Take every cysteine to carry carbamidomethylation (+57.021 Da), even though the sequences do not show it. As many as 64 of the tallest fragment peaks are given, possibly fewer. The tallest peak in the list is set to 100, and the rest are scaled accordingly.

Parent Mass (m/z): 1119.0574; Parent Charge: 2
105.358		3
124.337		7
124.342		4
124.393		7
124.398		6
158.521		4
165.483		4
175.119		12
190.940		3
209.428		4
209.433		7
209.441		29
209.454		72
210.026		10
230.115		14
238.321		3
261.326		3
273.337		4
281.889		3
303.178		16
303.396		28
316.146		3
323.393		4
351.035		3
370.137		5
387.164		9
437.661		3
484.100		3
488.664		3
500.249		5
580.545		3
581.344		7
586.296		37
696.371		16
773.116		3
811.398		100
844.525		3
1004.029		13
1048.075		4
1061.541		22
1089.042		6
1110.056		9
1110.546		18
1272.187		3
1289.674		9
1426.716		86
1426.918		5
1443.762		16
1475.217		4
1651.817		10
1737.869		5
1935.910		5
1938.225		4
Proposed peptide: DDRIPVDHNLALYEGPEQR (prob. 0.99)
Calculated mass: 2236.0873 Da
Precursor mass error: +5.8 ppm
Share of listed intensity explained: 54%
Bonds covered: 9 of 18
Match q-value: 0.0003
Measured neutral mass: 2236.100 Da
Fragment matches:
175.119  y(1)
303.178  y(2)
370.137  b(3)-NH3
387.164  b(3)
500.249  b(4)
586.296  y(5)
696.371  b(6)
811.398  b(7)
1004.029  y(17)++
1061.541  y(18)++
1110.056  p-H2O++
1110.546  p-NH3++
1426.716  y(12)
1651.817  b(14)
1737.869  y(15)

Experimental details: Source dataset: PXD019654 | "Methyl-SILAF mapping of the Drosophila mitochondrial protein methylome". Sample: Drosophila melanogaster. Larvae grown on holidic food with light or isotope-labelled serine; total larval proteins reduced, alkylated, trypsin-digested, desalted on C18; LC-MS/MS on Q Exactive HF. Protease: trypsin. Fragmentation | HCD.